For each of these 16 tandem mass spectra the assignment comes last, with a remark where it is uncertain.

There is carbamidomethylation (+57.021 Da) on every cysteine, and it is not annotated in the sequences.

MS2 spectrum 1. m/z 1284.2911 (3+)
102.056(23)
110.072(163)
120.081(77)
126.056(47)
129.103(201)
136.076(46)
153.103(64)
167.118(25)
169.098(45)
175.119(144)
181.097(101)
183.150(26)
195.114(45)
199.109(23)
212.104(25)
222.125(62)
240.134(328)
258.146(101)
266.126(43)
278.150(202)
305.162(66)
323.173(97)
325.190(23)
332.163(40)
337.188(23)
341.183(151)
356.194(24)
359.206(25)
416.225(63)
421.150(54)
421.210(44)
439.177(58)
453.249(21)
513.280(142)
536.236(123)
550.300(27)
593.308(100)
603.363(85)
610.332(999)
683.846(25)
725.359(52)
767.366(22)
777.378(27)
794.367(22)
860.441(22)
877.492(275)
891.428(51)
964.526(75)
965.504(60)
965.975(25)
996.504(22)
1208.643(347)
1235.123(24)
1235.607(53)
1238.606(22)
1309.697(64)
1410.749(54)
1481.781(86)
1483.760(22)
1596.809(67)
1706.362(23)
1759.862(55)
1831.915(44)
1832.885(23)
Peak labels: nothing assigned
Candidates, best first: no peptide assigned

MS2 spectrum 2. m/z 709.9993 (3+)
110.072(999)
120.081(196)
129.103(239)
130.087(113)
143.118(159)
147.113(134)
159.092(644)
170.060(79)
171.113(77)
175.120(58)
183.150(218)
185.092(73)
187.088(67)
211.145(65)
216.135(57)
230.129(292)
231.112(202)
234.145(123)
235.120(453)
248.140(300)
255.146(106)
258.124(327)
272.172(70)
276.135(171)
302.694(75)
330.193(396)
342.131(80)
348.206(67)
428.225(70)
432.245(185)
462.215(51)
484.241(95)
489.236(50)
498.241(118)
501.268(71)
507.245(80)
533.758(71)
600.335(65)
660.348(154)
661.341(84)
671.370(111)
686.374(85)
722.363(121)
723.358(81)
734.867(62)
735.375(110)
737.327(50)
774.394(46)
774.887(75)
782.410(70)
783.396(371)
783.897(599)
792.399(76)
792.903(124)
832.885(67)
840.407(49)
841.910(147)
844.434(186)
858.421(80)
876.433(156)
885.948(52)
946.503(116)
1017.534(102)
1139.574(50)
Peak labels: 147.113 [y1], 234.145 [y2], 432.245 [y4], 235.120 [b2], 348.206 [b3], 660.348 [b7], 507.245 [b10²⁺], 129.103 [y1-H2O], 130.087 [y1-NH3], 216.135 [y2-H2O], 501.268 [y5-H3PO4], 600.335 [y6-H3PO4], 671.370 [y7-H3PO4], 946.503 [y9-H3PO4], 1017.534 [y10-H3PO4], 841.910 [y17-H3PO4²⁺], 330.193 [b3-H2O], 858.421 [b9-H2O], 498.241 [b10-H2O²⁺], 533.758 [b11-H2O²⁺], 143.118 [internal AV-CO], 171.113 [internal AV], 183.150 [internal PL-CO], 185.092 [internal PS], 211.145 [internal PL], 248.140 [internal FQ-CO], 276.135 [internal FQ], 110.072 [immonium H], 120.081 [immonium F], 661.341 [b7 M+1]
Candidates, best first:
1. HPLPSAGESHAFQAVS[+79.9663]PTSK - 0.99
PTMs: phosphorylation on S16 | Residues whose order the peaks leave open: H1-P2, P4-G7, E8-H10, A11-S16, P17-T18

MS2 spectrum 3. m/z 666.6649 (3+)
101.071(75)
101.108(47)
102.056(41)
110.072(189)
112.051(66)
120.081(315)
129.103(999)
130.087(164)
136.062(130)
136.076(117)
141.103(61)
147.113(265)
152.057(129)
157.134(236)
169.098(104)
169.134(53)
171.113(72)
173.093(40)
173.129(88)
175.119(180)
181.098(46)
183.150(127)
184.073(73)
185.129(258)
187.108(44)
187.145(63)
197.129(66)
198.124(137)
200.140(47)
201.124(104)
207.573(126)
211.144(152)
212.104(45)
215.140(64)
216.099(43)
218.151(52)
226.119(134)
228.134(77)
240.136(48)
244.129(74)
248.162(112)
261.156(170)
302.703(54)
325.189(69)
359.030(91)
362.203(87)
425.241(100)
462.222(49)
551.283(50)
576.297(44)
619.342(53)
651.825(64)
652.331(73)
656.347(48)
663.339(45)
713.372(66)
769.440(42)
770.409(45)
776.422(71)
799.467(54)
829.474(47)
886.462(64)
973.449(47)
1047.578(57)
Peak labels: nothing assigned
Candidates, best first: no reliable match

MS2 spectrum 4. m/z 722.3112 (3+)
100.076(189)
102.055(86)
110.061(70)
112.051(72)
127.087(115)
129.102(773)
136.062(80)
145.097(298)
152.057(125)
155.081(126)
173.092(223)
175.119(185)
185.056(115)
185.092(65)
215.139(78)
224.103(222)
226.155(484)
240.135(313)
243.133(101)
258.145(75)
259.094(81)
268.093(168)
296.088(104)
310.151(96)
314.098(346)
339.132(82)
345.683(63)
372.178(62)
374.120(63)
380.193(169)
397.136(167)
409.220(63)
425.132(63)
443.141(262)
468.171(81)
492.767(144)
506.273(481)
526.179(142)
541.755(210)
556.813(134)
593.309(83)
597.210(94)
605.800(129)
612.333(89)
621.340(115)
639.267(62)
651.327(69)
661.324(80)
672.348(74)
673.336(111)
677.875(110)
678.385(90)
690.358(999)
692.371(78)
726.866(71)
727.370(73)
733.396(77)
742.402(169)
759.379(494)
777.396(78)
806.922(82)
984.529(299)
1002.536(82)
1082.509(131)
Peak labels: 175.119 [y1], 409.220 [y3], 506.273 [y4], 593.309 [y5], 690.358 [y6], 345.683 [y6²⁺], 1082.509 [y9], 541.755 [y9²⁺], 605.800 [y10²⁺], 726.866 [y12²⁺], 173.092 [b2], 672.348 [y6-H2O], 673.336 [y6-NH3], 759.379 [y7-H3PO4], 380.193 [y7-H3PO4²⁺], 984.529 [y9-H3PO4], 492.767 [y9-H3PO4²⁺], 556.813 [y10-H3PO4²⁺], 621.340 [y11-H3PO4²⁺], 661.324 [y11-H2O²⁺], 677.875 [y12-H3PO4²⁺], 742.402 [y13-H3PO4²⁺], 806.922 [y14-H3PO4²⁺], 155.081 [b2-H2O], 145.097 [a2], 185.092 [internal PS], 215.139 [internal EI-CO], 226.155 [internal KP], 240.135 [internal EK-H2O], 243.133 [internal EI], 258.145 [internal EK], 259.094 [internal EE], 372.178 [internal EEI], 374.120 [internal DEE], 102.055 [immonium E], 678.385 [y12-H3PO4²⁺ M+1], 727.370 [y12²⁺ M+1]
Candidates, best first:
1. ATS[+79.9663]DEEIEKPKS[+79.9663]PSPFSR - 0.80
2. AT[+79.9663]SDEEIEKPKS[+79.9663]PSPFSR - 0.20
The peaks do not settle the modification site.

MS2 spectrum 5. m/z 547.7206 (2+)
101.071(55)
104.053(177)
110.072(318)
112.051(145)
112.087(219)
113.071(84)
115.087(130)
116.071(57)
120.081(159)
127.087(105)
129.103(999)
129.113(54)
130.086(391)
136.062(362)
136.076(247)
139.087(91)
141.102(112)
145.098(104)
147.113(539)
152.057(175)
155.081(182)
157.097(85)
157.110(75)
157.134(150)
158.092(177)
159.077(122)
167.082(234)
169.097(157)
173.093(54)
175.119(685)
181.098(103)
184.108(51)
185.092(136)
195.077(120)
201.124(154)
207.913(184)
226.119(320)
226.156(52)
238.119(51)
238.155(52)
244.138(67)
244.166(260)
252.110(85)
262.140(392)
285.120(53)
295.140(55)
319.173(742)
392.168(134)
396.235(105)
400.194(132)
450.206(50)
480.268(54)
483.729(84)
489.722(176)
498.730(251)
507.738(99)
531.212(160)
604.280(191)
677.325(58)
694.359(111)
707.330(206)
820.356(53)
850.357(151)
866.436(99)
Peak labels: 147.113 [y1], 262.140 [y2], 450.206 [y4], 244.138 [b2], 129.103 [y1-H2O], 130.086 [y1-NH3], 400.194 [b4-H3PO4], 604.280 [b6-H3PO4], 850.357 [b8-H3PO4], 129.113 [a1], 498.730 [prec-H3PO4²⁺], 104.053 [immonium M], 112.087 [immonium R-NH3], 120.081 [immonium F]
Candidates, best first:
1. RSS[+79.9663]SFGMDK - 0.35
2. RSSS[+79.9663]FGMDK - 0.35
3. RS[+79.9663]SSFGMDK - 0.25
The peaks do not settle the modification site.

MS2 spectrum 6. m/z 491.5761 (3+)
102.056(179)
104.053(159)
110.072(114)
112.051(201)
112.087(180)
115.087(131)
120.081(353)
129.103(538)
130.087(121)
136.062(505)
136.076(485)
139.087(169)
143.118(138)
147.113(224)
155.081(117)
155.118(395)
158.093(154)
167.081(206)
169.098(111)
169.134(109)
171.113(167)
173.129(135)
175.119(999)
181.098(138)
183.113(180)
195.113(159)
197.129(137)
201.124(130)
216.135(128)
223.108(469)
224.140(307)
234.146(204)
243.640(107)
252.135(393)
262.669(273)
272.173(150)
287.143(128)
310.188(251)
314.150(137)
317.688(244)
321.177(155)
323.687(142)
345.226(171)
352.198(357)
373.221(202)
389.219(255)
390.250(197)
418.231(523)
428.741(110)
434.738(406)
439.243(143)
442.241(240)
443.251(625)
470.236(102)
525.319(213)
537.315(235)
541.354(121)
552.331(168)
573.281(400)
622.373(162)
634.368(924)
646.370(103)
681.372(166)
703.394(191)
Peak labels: 147.113 [y1], 234.146 [y2], 321.177 [y3], 418.231 [y4], 129.103 [y1-H2O], 130.087 [y1-NH3], 216.135 [y2-H2O], 120.081 [b2-NH3²⁺], 352.198 [b3-H2O], 439.243 [b4-H3PO4], 552.331 [b5-H3PO4], 681.372 [b6-H3PO4], 102.056 [immonium E], 112.087 [immonium R-NH3], 136.076 [immonium Y]
Candidates, best first:
1. VRNS[+79.9663]LEYIPSSK - 0.98
PTMs: phosphorylation on S4 | Residues whose order the peaks leave open: V1-I8

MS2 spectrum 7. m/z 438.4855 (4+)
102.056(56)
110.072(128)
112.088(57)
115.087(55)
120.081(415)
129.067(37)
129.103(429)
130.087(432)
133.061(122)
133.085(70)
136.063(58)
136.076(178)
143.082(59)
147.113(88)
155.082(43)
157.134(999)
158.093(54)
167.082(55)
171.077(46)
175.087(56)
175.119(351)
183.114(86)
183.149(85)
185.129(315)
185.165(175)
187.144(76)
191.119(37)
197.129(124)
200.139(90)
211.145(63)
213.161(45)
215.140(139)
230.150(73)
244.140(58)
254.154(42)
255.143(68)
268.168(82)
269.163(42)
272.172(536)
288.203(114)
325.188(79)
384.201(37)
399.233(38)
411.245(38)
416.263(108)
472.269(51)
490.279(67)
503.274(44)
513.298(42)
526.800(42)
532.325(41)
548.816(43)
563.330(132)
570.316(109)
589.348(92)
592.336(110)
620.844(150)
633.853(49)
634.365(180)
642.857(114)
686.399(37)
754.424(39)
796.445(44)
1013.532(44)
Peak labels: 175.119 [y1], 272.172 [y2], 185.129 [b2], 158.093 [y1-NH3], 255.143 [y2-NH3], 796.445 [y7-H3PO4], 513.298 [y9-H3PO4²⁺], 548.816 [y10-H3PO4²⁺], 592.336 [y11-H3PO4²⁺], 642.857 [y12-H3PO4²⁺], 157.134 [a2], 112.088 [immonium R-NH3]
Candidates, best first:
1. ALALTSATKPTRTS[+79.9663]PR - 0.70
2. ALALTSAT[+79.9663]KPTRTSPR - 0.15
3. ALALTSATKPT[+79.9663]RTSPR - 0.05
4. ALALTSATKPTRT[+79.9663]SPR - 0.05
The peaks do not settle the modification site.

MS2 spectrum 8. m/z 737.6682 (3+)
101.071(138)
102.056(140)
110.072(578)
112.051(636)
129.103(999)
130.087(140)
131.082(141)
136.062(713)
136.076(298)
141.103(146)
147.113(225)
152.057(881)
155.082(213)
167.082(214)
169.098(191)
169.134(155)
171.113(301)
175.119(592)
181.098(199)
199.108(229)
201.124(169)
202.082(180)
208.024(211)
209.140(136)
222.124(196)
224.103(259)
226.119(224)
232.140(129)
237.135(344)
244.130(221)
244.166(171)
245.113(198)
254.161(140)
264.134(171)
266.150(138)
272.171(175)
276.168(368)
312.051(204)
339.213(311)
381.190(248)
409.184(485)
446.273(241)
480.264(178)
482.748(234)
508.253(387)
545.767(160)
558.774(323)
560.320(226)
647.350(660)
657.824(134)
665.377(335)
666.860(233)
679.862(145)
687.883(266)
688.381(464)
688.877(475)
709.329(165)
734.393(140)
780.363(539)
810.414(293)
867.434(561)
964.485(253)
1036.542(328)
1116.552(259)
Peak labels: nothing assigned
Candidates, best first: no reliable match

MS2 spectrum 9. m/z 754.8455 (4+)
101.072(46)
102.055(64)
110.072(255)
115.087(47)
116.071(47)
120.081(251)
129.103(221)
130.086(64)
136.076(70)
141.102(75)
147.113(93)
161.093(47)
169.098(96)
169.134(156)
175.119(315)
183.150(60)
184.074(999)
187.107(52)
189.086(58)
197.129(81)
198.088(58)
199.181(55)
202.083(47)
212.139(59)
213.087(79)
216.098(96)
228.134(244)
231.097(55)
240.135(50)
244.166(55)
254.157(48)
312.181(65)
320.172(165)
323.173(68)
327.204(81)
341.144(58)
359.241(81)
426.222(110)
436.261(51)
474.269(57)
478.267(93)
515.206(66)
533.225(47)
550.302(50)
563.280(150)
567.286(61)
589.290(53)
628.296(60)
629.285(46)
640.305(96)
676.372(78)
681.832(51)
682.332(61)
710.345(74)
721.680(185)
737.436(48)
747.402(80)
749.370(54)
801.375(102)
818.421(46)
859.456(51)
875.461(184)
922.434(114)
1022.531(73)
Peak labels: nothing assigned
Candidates, best first: no reliable match

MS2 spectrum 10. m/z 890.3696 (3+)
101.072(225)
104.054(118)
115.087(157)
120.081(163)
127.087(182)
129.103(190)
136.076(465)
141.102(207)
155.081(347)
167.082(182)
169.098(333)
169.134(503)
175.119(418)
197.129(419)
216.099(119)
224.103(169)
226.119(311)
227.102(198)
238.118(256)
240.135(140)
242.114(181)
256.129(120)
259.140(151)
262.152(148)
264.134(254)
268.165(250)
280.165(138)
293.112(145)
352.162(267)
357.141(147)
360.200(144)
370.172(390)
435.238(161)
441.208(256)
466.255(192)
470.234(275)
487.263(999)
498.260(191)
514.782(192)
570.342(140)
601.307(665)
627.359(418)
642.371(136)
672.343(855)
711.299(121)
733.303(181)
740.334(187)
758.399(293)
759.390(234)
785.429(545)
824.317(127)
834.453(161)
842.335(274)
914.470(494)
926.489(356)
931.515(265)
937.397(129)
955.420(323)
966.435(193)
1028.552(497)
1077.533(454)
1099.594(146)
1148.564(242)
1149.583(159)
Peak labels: nothing assigned
Candidates, best first: unknown

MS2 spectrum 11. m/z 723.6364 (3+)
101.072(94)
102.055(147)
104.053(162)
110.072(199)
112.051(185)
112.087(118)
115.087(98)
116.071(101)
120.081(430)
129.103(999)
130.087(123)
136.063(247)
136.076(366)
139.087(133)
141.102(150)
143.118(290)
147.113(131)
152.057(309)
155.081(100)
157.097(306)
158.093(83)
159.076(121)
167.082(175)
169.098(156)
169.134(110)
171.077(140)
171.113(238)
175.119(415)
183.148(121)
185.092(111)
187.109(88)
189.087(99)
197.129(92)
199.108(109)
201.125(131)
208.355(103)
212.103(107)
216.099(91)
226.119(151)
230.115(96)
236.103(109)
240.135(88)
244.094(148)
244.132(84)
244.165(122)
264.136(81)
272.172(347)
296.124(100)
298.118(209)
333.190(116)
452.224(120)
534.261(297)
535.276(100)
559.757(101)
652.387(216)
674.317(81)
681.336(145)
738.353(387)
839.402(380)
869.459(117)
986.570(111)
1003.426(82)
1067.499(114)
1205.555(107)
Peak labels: nothing assigned
Candidates, best first: none found

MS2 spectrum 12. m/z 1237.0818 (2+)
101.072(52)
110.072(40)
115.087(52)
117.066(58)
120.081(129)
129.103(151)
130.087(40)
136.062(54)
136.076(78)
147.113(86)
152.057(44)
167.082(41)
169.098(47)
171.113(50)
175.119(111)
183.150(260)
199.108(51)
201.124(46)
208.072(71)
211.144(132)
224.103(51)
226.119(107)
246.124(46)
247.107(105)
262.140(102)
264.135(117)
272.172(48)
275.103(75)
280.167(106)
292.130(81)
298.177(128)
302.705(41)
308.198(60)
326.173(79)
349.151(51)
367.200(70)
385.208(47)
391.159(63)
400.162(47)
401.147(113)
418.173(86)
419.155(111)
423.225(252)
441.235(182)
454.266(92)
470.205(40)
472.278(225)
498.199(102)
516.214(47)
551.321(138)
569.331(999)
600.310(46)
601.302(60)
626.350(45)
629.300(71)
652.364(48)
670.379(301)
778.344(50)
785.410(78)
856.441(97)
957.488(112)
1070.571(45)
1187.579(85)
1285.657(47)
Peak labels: nothing assigned
Candidates, best first: no confident match

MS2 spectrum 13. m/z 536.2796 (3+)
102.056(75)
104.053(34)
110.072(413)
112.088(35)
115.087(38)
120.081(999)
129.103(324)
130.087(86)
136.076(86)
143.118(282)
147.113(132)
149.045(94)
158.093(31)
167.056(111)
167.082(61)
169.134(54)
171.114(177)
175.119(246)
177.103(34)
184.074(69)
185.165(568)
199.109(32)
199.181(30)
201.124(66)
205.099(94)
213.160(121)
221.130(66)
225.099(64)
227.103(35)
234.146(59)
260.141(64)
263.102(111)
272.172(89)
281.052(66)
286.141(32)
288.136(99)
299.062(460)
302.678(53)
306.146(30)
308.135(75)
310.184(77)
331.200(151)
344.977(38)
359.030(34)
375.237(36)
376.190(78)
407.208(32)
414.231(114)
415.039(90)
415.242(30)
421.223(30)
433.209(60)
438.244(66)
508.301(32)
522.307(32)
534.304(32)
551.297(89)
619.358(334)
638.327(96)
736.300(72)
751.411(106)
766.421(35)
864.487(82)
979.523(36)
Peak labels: 147.113 [y1], 234.146 [y2], 331.200 [y3], 736.300 [y6], 213.160 [b2], 129.103 [y1-H2O], 130.087 [y1-NH3], 414.231 [y4-H3PO4], 551.297 [y5-H3PO4], 638.327 [y6-H3PO4], 751.411 [y7-H3PO4], 864.487 [y8-H3PO4], 979.523 [y9-H3PO4], 185.165 [a2], 143.118 [internal LG-CO], 171.114 [internal LG], 201.124 [internal IS], 225.099 [internal SH], 263.102 [internal FD], 376.190 [internal LFD], 433.209 [internal GLFD], 110.072 [immonium H], 120.081 [immonium F]
Candidates, best first:
1. VLGLFDLISHT[+79.9663]PSK - 0.90
2. VLGLFDLIS[+79.9663]HTPSK - 0.10
The peaks do not settle the modification site.
PTMs: phosphorylation on T11 | Residues whose order the peaks leave open: V1-L2, G3-I8, S9-T11

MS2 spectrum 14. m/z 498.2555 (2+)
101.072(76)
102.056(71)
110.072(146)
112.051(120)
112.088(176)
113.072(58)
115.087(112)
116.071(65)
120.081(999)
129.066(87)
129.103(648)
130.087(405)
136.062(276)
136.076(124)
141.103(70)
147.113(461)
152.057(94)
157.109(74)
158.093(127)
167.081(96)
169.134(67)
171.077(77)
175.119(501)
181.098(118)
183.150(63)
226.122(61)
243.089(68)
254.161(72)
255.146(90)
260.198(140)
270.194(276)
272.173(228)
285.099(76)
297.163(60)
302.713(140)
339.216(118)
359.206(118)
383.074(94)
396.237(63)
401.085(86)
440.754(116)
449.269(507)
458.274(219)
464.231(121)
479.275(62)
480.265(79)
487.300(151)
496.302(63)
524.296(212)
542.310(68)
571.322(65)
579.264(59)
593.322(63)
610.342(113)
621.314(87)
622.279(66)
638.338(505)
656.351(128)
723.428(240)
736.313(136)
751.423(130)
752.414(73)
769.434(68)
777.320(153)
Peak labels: 175.119 [y1], 272.173 [y2], 359.206 [y3], 270.194 [b2], 157.109 [y1-H2O], 158.093 [y1-NH3], 254.161 [y2-H2O], 255.146 [y2-NH3], 542.310 [y5-NH3], 339.216 [b3-H3PO4], 723.428 [b7-H3PO4], 449.269 [prec-H3PO4²⁺], 112.088 [immonium R-NH3]
Candidates, best first:
1. RLS[+79.9663]ISSPR - 0.45
2. RLSISS[+79.9663]PR - 0.25
3. RLSIS[+79.9663]SPR - 0.25
The peaks do not settle the modification site.

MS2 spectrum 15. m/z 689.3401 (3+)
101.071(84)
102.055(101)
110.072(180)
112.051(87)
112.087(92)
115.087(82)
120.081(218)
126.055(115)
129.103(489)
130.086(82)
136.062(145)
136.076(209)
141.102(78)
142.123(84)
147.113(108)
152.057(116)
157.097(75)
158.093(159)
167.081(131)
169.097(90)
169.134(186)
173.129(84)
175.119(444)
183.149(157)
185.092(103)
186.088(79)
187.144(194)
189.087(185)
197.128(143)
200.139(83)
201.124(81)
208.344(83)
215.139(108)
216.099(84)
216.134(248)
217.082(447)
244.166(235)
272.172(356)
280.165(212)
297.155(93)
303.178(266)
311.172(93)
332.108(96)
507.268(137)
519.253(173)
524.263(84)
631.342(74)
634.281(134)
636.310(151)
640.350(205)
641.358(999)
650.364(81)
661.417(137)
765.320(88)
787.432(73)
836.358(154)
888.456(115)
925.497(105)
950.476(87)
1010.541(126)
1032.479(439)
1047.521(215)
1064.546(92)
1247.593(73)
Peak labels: 175.119 [y1], 303.178 [y3], 519.253 [y5], 634.281 [y6], 765.320 [y7], 836.358 [y8], 1032.479 [y10], 215.139 [b2], 158.093 [y1-NH3], 197.128 [b2-H2O], 311.172 [b3-H2O], 187.144 [a2], 332.108 [internal DTD], 112.087 [immonium R-NH3]
Candidates, best first:
1. LTNLS[+79.9663]PLSKPVAMDTDAGR - 0.95
PTMs: phosphorylation on S5 | Residues whose order the peaks leave open: L1-T2, N3-K9, P10-V11, T15-D16, A17-G18

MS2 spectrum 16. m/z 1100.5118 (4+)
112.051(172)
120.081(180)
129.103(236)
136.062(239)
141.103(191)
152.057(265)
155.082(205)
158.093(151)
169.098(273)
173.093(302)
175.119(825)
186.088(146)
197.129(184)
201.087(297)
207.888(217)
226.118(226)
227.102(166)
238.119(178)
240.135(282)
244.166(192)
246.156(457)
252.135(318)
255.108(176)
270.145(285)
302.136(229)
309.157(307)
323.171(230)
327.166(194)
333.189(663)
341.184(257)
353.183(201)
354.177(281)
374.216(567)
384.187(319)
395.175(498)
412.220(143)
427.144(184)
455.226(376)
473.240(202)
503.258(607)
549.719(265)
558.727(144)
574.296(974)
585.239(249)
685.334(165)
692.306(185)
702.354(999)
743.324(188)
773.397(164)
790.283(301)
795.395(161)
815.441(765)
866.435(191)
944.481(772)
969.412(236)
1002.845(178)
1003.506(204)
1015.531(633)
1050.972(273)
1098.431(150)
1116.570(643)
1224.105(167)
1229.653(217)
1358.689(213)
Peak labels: nothing assigned
Candidates, best first: no peptide assigned

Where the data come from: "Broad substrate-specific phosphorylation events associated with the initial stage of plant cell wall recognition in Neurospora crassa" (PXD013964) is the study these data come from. The sample was taken from Neurospora crassa. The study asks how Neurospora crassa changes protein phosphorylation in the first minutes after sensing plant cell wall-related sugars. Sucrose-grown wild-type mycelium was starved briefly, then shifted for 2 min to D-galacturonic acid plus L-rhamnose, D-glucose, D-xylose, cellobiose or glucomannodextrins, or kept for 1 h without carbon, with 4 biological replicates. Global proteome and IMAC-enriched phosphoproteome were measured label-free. The mass spectrometer used for acquisition was Q Exactive.